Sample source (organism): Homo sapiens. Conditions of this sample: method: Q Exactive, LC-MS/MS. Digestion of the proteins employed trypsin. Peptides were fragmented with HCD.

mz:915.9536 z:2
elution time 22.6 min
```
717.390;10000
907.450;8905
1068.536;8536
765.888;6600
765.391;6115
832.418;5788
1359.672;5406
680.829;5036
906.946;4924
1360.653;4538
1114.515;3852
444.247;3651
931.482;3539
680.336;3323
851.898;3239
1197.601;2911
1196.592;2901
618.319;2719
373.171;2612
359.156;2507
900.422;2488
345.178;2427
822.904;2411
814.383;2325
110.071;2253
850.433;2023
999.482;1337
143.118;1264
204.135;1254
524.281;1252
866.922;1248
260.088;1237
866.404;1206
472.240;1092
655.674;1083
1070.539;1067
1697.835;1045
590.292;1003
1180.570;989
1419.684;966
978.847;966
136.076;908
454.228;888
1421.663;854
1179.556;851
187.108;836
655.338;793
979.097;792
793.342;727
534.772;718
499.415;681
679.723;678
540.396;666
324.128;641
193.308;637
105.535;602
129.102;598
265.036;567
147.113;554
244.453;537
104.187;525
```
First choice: VSDGIYQHVDVREEGK (almost certain, 99%)
Calculated mass: 1829.8908 Da
Explained intensity: 73%
Cleavages seen: 12 of 15
Taxon: Homo sapiens
Peak identities: {"717.390": "y6", "907.450": "parent-NH3++", "1068.536": "y9", "765.888": "y13++ isotope", "765.391": "y13++", "832.418": "y7", "1359.672": "y11", "906.946": "parent-H2O++", "1114.515": "b10", "444.247": "a5", "931.482": "y8", "680.336": "y11++", "1197.601": "y10 isotope", "1196.592": "y10", "618.319": "y5", "373.171": "internal-SDGI", "359.156": "b4", "900.422": "b8", "822.904": "y14++", "814.383": "b14++", "110.071": "immonium H", "999.482": "b9", "204.135": "y2", "260.088": "internal-SDG", "472.240": "b5", "590.292": "y10-NH3++", "136.076": "immonium Y", "454.228": "b5-H2O", "187.108": "b2", "534.772": "y9++", "129.102": "y1-H2O", "147.113": "y1"}